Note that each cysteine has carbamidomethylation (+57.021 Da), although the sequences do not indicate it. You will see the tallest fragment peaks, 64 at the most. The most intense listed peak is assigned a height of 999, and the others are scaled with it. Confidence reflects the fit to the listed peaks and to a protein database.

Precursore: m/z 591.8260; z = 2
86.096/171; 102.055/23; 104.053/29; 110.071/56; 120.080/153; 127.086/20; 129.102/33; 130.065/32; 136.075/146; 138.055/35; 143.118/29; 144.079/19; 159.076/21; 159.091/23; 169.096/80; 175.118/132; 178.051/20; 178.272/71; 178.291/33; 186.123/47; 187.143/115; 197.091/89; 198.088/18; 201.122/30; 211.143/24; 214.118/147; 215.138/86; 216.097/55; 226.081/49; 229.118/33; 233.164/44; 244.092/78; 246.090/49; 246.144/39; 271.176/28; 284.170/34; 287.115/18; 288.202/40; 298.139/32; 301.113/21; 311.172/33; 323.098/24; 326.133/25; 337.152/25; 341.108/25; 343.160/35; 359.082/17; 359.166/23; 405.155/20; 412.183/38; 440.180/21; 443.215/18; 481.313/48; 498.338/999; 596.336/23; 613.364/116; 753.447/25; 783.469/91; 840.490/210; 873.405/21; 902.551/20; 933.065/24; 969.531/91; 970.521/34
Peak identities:
175.118,y1
288.202,y2
498.338,y4
613.364,y5
783.469,y7
840.490,y8
969.531,y9
214.118,b2
343.160,b3
271.176,y2-NH3
481.313,y4-NH3
596.336,y5-NH3
197.091,b2-NH3
326.133,b3-NH3
440.180,b5-NH3
186.123,a2
201.122,internal ID-CO
211.143,internal PL
216.097,internal NE-CO
226.081,internal NE-H2O
229.118,internal ID
244.092,internal NE
301.113,internal NEG
86.096,Imm-L/I
102.055,Imm-E
Call: VNEGGIDPLLR (prob. 0.99)
Monoisotopic mass: 1181.6404 Da
Precursor mass error: -2.5 ppm
Matched intensity: 62%
Bonds covered: 7 of 10
Species: Homo sapiens
Cleavage: one end was not made by the enzyme
Order not fixed by the main ion series: V1-N2, G5-I6, P8-L9

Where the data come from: The sample material stems from Homo sapiens. Recorded for this sample: material: conditioned medium; strain: follower subpopulation. Proteins were subjected to digestion with trypsin. Fragmentation: HCD; instrument: Thermo Orbitrap Fusion Lumos Tribrid.